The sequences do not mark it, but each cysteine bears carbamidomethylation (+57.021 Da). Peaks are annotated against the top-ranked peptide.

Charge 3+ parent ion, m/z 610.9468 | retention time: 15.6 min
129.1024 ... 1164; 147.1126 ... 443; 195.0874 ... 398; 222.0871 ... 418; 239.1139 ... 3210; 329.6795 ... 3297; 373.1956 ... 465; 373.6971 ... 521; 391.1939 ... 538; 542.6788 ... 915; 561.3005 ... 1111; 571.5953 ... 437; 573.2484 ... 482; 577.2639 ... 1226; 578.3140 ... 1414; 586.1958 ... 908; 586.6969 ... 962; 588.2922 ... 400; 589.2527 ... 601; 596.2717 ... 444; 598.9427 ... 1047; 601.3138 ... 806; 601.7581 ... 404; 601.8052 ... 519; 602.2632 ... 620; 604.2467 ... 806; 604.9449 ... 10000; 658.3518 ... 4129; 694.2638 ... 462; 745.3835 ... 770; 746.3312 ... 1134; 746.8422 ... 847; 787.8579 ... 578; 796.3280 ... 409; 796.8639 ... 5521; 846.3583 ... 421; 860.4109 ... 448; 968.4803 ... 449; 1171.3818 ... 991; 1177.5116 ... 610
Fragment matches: 147.1126 (y1 +K); 573.2484 (y4 +ECH); 846.3583 (y6 +CL); 1177.5116 (y9 +PYA); 746.3312 (y12²⁺ +GEK); 796.8639 (y13²⁺ +T); 577.2639 (y14³⁺ +H); 239.1139 (b2 +TH); 129.1024 (y1-H2O); 787.8579 (y13-H2O²⁺); 604.9449 (precursor-H2O³⁺)
Assignment: THTGEKPYACLECHK
P(correct): 90%
PTMs: only the fixed ones
Error: -0.2 ppm
Intensity explained: 49%
Backbone bonds with an ion: 7 of 14
Measured neutral mass: 1829.819 Da

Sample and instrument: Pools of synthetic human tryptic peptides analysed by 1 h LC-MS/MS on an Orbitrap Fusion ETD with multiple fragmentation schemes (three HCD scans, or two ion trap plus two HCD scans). Sample conditions: run type: standard. Method used for fragmentation: HCD. Source: synthetic peptides.